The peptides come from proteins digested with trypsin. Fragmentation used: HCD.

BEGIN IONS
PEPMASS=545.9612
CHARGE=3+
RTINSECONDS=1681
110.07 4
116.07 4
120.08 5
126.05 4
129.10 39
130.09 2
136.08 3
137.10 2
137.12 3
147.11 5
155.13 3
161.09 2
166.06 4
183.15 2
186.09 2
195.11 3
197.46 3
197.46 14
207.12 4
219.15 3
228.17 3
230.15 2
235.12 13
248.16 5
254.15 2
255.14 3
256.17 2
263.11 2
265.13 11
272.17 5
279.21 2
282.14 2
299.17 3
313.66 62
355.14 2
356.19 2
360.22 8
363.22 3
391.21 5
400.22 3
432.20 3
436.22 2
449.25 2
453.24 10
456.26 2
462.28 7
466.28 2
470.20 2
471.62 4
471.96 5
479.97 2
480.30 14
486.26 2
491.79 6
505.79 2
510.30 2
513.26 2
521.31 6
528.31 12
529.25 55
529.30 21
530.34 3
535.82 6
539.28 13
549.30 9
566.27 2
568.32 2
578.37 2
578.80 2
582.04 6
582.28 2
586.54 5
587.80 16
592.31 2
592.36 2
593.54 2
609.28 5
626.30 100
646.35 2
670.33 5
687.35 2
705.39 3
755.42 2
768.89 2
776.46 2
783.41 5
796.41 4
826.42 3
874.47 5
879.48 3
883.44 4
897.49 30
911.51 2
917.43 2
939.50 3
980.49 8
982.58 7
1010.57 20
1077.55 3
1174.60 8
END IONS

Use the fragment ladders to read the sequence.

Precursor m/z 545.9612, charge 3+, neutral mass 1634.862 Da.

From a start of water plus a proton (19.018), the y ions read from the C-terminal end:
y2 272.17: +253.15 = perhaps P + R (order unknown)
y3 432.20: +160.03 = C(+57.02)
y4 529.25: +97.05 = P
y5 626.30: +97.05 = P
y7 796.41: +170.11 = perhaps A + V, or G + L/I (order unknown)
y8 883.44: +87.03 = S
y9 980.49: +97.05 = P
y10 1077.55: +97.06 = P
y11 1174.60: +97.05 = P
Interval from the last y ion to the full peptide (MH+): 461.27 = a gap (residues unknown)

b ladder, read from the N-terminal end, beginning with a proton (1.007):
b2 228.17: +227.16 = perhaps K + V (order unknown)
b4 462.28: +234.11 = perhaps A + Y, or F + S, or H + P (order unknown)
b 897.49: +435.21 = a gap (residues unknown)
b 1010.57: +113.08 = L/I

Between the cleavages of b 897.49 and y 796.41, by the precursor mass: 57.02 = G

These singly charged ions give only part of the sequence: <227.16><234.11>PPPSGLPPC(+57.02)<253.15>. Any L could be I.

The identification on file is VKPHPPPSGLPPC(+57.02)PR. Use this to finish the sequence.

- VK: calculated 227.163, observed 227.16
- PH: calculated 234.112, observed 234.11
- PR: calculated 253.154, observed 253.15
Whole peptide: calculated 1634.872 Da, measured 1634.862.

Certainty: 99%
Fragment assignments: 110.07 H immonium; 195.11 internal-PP; 207.12 internal-PH-CO; 228.17 b2; 235.12 internal-PH; 255.14 y2-NH3; 265.13 y4++; 272.17 y2; 282.14 internal-PPS; 313.66 y5++; 355.14 internal-PPC(+57.02); 432.20 y3; 436.22 internal-PPPSG; 449.25 b9++; 462.28 b4; 505.79 b10++; 529.25 y4; 539.28 y10++; 549.30 internal-PPPSGL; 578.80 y11-H2O++; 587.80 y11++; 609.28 y5-NH3; 626.30 y5; 796.41 y7; 879.48 b9-H2O; 883.44 y8; 897.49 b9; 980.49 y9; 982.58 a10; 1010.57 b10; 1077.55 y10; 1174.60 y11